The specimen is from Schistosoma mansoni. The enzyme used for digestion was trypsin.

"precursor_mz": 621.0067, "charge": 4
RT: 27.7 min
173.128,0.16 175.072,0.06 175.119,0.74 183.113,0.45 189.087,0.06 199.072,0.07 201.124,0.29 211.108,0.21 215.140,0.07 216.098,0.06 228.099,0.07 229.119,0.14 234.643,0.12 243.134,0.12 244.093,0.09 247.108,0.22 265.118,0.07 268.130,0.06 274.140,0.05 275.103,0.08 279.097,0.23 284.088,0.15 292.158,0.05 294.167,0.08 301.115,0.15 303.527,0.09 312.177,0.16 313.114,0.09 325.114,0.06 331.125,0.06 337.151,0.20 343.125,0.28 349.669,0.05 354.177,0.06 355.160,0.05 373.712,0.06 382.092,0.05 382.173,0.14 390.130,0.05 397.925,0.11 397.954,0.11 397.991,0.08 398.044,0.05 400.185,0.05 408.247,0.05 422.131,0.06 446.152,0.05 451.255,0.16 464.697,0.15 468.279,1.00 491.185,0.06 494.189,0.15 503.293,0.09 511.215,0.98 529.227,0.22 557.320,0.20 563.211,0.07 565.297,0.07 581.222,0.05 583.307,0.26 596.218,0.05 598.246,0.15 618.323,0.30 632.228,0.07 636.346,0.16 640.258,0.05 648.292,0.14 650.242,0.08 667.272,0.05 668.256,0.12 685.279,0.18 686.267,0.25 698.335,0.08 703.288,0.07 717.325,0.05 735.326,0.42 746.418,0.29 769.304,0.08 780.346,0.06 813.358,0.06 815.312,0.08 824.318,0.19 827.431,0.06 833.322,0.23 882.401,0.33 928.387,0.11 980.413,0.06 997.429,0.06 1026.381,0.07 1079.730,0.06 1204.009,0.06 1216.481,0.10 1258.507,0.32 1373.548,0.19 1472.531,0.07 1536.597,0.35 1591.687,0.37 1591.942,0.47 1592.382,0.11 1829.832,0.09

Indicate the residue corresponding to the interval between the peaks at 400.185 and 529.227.
Gap 129.042: glutamate (E), residue mass 129.043.

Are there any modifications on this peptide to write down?
No reportable modification.

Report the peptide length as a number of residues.
It contains 21 residues.

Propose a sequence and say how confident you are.
EVGNESSIEYDTNDDDDDHRR
ID confidence: near certain, 99%

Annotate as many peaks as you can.
175.119: y1+
468.279: y3+
234.643: y3++
583.307: y4+
292.158: y4++
698.335: y5+
349.669: y5++
813.358: y6+
928.387: y7+
464.697: y7++
1258.507: y10+
1536.597: y12+
833.322: y13++
229.119: b2+
400.185: b4+
529.227: b5+
703.288: b7+
451.255: y3-NH3+
565.297: y4-H2O+
1026.381: y8-NH3+
824.318: y13-H2O++
211.108: b2-H2O+
268.130: b3-H2O+
382.173: b4-H2O+
511.215: b5-H2O+
598.246: b6-H2O+
685.279: b7-H2O+
686.267: b7-NH3+
201.124: a2+
175.072: internal-SS
215.140: internal-IE-CO
216.098: internal-TN
243.134: internal-IE
244.093: internal-NE
279.097: internal-YD
294.167: internal-HR
301.115: internal-GNE
313.114: internal-NES-H2O
331.125: internal-NES
446.152: internal-DTND
494.189: internal-YDTN

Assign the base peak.
m/z 468.279 is y3+: the last 3 residues (HRR), charge 1+.

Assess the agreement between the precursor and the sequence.
Against the calculated m/z of 621.0063, the error is +0.7 ppm.

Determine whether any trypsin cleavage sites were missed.
Total missed: 1 (after R20).

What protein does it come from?
Adenylate cyclase type 9 (A0A3Q0KJS6), residues 265 to 285 (shared; other genes: 1).